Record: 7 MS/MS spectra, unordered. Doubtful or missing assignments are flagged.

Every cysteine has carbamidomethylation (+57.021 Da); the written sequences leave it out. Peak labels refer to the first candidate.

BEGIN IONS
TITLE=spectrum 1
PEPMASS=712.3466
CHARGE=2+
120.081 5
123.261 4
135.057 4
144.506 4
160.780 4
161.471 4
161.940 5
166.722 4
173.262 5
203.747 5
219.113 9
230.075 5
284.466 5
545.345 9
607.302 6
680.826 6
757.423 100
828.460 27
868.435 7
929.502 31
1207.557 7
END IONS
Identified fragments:
| m/z | ion |
|---|---|
| 545.345 | y(5) |
| 757.423 | y(7) |
| 828.460 | y(8) |
| 929.502 | y(9) |
| 219.113 | b(2) |
| 120.081 | Imm-F |
Putative IDs:
- FAEM[+15.9949]TAPDTAVVR (confidence 90%)

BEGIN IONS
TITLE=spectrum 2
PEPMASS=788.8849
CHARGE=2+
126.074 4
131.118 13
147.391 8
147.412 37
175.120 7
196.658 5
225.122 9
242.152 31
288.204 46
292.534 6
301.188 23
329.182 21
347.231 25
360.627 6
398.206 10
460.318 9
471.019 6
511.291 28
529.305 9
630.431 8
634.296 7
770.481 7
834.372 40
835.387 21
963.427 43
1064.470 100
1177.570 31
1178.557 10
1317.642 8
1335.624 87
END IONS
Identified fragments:
| m/z | ion |
|---|---|
| 175.120 | y(1) |
| 288.204 | y(2) |
| 634.296 | y(5) |
| 834.372 | y(7) |
| 963.427 | y(8) |
| 1064.470 | y(9) |
| 1177.570 | y(10) |
| 1335.624 | y(12) |
| 242.152 | b(2) |
| 225.122 | b(2)-NH3 |
Putative IDs:
- LQGTLTEAECADLR (confidence 99%)

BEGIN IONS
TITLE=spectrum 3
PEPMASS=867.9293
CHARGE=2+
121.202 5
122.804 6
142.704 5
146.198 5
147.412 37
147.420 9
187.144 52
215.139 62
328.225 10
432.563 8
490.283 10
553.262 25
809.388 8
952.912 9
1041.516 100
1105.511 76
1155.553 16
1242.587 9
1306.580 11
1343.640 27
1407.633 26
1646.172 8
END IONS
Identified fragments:
| m/z | ion |
|---|---|
| 490.283 | y(4) |
| 1105.511 | y(9) |
| 553.262 | y(9)²⁺ |
| 1306.580 | y(11) |
| 1407.633 | y(12) |
| 215.139 | b(2) |
| 328.225 | b(3) |
| 1041.516 | y(9)-CH4SO |
| 1155.553 | y(10)-CH4SO |
| 1242.587 | y(11)-CH4SO |
| 1343.640 | y(12)-CH4SO |
| 187.144 | a(2) |
Putative IDs:
- TLITSNPQM[+15.9949]QDLMAR (confidence 80%)
- TLITSNPQMQDLM[+15.9949]AR (confidence 5%)

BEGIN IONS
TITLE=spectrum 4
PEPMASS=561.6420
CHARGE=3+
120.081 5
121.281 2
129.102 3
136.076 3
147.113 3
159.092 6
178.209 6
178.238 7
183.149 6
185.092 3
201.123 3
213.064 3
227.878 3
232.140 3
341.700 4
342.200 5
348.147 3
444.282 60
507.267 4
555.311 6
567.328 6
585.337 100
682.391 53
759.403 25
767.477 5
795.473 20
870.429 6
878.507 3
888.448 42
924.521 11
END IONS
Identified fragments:
| m/z | ion |
|---|---|
| 147.113 | y(1) |
| 444.282 | y(4) |
| 759.403 | y(6) |
| 888.448 | y(7) |
| 585.337 | b(5) |
| 682.391 | b(6) |
| 341.700 | b(6)²⁺ |
| 795.473 | b(7) |
| 924.521 | b(8) |
| 129.102 | y(1)-H2O |
| 555.311 | y(5)-H2O |
| 870.429 | y(7)-H2O |
| 120.081 | b(2)-NH3²⁺ |
| 567.328 | b(5)-H2O |
| 767.477 | a(7) |
| 185.092 | PS internal |
| 201.123 | SL internal |
| 159.092 | Imm-W |
Putative IDs:
- RVITDPLEWEPSLK (confidence 90%)

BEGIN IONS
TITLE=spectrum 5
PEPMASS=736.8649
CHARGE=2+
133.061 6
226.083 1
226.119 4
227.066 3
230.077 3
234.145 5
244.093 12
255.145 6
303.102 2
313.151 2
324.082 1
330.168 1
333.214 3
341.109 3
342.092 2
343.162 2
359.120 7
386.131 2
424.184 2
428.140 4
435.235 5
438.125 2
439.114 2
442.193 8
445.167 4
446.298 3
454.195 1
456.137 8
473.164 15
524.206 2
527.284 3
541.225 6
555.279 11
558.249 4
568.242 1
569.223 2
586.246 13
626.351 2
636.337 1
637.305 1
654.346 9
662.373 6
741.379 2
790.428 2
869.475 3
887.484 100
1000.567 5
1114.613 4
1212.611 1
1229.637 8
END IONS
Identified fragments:
| m/z | ion |
|---|---|
| 234.145 | y(2) |
| 333.214 | y(3) |
| 446.298 | y(4) |
| 662.373 | y(6) |
| 790.428 | y(7) |
| 887.484 | y(8) |
| 1000.567 | y(9) |
| 1114.613 | y(10) |
| 1229.637 | y(11) |
| 244.093 | b(2) |
| 359.120 | b(3) |
| 473.164 | b(4) |
| 586.246 | b(5) |
| 869.475 | y(8)-H2O |
| 1212.611 | y(11)-NH3 |
| 226.083 | b(2)-H2O |
| 227.066 | b(2)-NH3 |
| 341.109 | b(3)-H2O |
| 342.092 | b(3)-NH3 |
| 456.137 | b(4)-NH3 |
| 568.242 | b(5)-H2O |
| 569.223 | b(5)-NH3 |
| 445.167 | a(4) |
| 558.249 | a(5) |
| 226.119 | PQ internal |
| 230.077 | DN internal |
| 313.151 | PQS internal |
| 330.168 | SEI internal |
| 343.162 | DNI internal |
| 442.193 | PQSE internal |
| 555.279 | PQSEI internal |
| 654.346 | PQSEIV internal |
Putative IDs:
- DQDNIPQSEIVSK (confidence 99%)
Protein match: Nesprin-1-like isoform X1 (LOC113497210, A0A7E5VVT2)
Species: Trichoplusia ni

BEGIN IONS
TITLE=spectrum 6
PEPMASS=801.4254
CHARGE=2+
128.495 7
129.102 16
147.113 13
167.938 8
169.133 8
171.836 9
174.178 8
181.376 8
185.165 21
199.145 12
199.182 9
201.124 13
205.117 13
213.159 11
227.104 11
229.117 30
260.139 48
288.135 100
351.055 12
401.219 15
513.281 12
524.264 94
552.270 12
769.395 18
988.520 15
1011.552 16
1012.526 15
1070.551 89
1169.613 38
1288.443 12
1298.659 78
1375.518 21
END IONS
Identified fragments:
| m/z | ion |
|---|---|
| 205.117 | y(2) |
| 288.135 | b(2) |
| 401.219 | b(3) |
| 1070.551 | b(9) |
| 1169.613 | b(10) |
| 1298.659 | b(11) |
| 260.139 | a(2) |
| 199.145 | VV internal |
| 201.124 | VE-CO internal |
| 227.104 | PE internal |
| 229.117 | VE internal |
Putative IDs:
- TWLEKPESVVEVVS (confidence 90%)
Protein match: Ribonuclease P protein subunit rpr2 (LOC113504873, A0A7E5WQX3)
Species: Trichoplusia ni

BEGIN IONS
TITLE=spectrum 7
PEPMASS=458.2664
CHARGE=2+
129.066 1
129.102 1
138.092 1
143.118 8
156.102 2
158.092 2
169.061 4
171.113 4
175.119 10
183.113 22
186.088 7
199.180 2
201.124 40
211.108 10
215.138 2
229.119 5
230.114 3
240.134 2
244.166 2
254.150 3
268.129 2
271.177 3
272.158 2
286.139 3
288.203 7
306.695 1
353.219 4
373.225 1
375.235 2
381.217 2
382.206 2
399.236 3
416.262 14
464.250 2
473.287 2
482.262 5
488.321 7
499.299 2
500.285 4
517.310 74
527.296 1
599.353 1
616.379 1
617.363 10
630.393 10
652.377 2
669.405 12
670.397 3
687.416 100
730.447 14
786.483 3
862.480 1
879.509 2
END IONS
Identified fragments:
| m/z | ion |
|---|---|
| 175.119 | y(1) |
| 288.203 | y(2) |
| 416.262 | y(3) |
| 517.310 | y(4) |
| 630.393 | y(5) |
| 687.416 | y(6) |
| 786.483 | y(7) |
| 229.119 | b(2) |
| 286.139 | b(3) |
| 158.092 | y(1)-NH3 |
| 271.177 | y(2)-NH3 |
| 399.236 | y(3)-NH3 |
| 499.299 | y(4)-H2O |
| 500.285 | y(4)-NH3 |
| 306.695 | y(5)-H2O²⁺ |
| 669.405 | y(6)-H2O |
| 211.108 | b(2)-H2O |
| 268.129 | b(3)-H2O |
| 381.217 | b(4)-H2O |
| 482.262 | b(5)-H2O |
| 201.124 | a(2) |
| 143.118 | GL-CO internal |
| 171.113 | GL internal |
| 215.138 | LT internal |
| 230.114 | TQ internal |
| 254.150 | GLT-H2O internal |
| 272.158 | GLT internal |
Putative IDs:
- EVGLTQLR (confidence 99%)

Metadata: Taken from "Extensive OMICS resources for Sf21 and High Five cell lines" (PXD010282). The study's record names Spodoptera frugiperda and Trichoplusia ni. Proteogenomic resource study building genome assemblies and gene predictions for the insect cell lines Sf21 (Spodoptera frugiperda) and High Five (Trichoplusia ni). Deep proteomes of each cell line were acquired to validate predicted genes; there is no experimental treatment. Proteins were proteolysed with trypsin. These are deconvoluted peaks, so an ion of higher charge, the precursor included, can appear at its 1+ m/z.